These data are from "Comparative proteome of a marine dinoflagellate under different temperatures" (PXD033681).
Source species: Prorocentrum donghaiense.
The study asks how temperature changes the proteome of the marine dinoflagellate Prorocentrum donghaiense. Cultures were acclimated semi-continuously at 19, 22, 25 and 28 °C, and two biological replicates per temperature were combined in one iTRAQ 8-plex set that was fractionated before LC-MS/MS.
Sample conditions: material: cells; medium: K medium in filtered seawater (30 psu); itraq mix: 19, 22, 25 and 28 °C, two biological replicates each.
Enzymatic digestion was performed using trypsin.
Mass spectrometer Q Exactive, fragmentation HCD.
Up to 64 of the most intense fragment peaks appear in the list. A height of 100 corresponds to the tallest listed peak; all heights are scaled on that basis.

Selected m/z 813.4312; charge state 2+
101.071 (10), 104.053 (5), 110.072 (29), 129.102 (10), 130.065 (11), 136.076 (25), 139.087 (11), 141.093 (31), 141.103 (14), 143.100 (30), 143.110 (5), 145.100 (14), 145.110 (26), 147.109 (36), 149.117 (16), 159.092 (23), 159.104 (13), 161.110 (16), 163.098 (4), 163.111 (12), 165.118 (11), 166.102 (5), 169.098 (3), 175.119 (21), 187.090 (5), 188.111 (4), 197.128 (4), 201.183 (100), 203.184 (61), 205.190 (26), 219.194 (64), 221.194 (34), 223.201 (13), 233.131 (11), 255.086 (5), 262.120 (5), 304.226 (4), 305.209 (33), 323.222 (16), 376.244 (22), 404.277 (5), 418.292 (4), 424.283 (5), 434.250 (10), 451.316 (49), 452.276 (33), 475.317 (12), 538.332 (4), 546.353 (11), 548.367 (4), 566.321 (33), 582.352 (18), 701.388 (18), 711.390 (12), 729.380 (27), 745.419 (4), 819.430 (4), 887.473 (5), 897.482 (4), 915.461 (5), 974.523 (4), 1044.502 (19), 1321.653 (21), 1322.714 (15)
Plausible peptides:
  (itraq8)-FNYWEMK(itraq8) | 0.99
Modifications: an iTRAQ 8-plex tag on the N-terminus and an iTRAQ 8-plex tag on K7; Calculated mass: 1624.8533 Da; Precursor mass error: -3.4 ppm; Intensity explained: 28%; Backbone bonds with an ion: 6 of 6; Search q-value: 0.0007; From protein: proline--tRNA ligase (PCOR1329_LOCUS45645, A0ABN9U7X3); Protein positions: 156-162; Stretches of unproven order: none
Peak annotations: y1 = 451.316, b2 = 566.321, tag ion = 305.209, b1 = 452.276, b3 = 729.380, Y immonium = 136.076, W immonium = 159.092, b5 = 1044.502, a3 = 701.388, y2 = 582.352, y3 = 711.390, b4 = 915.461, M immonium = 104.053, a1 = 424.283, y4 = 897.482, a2 = 538.332